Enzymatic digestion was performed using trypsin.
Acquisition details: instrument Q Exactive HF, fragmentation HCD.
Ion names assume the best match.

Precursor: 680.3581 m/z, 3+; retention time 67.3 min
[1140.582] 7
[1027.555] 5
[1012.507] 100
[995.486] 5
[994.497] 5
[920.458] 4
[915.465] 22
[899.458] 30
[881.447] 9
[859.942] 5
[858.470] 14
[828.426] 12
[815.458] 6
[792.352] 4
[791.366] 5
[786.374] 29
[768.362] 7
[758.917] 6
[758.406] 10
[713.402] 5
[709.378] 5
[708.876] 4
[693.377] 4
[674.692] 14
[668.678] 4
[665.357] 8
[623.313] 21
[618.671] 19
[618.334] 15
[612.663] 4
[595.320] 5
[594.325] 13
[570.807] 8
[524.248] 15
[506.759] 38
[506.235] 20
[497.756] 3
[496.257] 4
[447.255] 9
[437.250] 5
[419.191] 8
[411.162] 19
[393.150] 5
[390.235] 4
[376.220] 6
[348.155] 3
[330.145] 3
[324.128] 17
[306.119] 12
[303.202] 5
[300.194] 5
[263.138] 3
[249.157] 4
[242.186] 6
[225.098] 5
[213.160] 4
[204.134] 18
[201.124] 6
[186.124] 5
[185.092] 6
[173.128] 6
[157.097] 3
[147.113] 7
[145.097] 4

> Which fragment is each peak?
147.113 (y1 +K) | 204.134 (y2 +G) | 303.202 (y3 +V) | 390.235 (y4 +S) | 447.255 (y5 +G) | 594.325 (y6 +F) | 665.357 (y7 +A) | 828.426 (y8 +Y) | 915.465 (y9 +S) | 1012.507 (y10 +P) | 506.759 (y10^2+) | 570.807 (y11^2+ +K) | 708.876 (y13^2+ +YL) | 758.406 (y14^2+ +V) | 858.470 (y16^2+ +SI) | 324.128 (b3 +GEH) | 411.162 (b4 +S) | 524.248 (b5 +I) | 623.313 (b6 +V) | 786.374 (b7 +Y) | 899.458 (b8 +L) | 1027.555 (b9 +K) | 186.124 (y2-H2O) | 994.497 (y10-H2O) | 995.486 (y10-NH3) | 497.756 (y10-H2O^2+) | 618.334 (y12-H2O^2+) | 306.119 (b3-H2O) | 393.150 (b4-H2O) | 506.235 (b5-H2O) | 768.362 (b7-H2O) | 881.447 (b8-H2O) | 859.942 (b16-H2O^2+) | 595.320 (a6) | 674.692 (precursor-NH3^3+) | 157.097 (VG internal) | 173.128 (SI-CO internal) | 185.092 (PS internal) | 201.124 (SI internal) | 213.160 (IV internal) | 225.098 (HS internal) | 242.186 (LK internal) | 263.138 (VY internal) | 300.194 (SIV internal) | 330.145 (PSY-H2O internal) | 348.155 (PSY internal) | 376.220 (IVY internal) | 419.191 (PSYA internal) | 437.250 (HSIV internal) | 709.378 (y13^2+ iso1)

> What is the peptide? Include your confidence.
* GEHSIVYLKPSYAFGSVGK 99%

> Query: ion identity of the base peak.
The ion y10 gives the peak at m/z 1012.507; it corresponds to the last 10 residues (PSYAFGSVGK), charge 1+.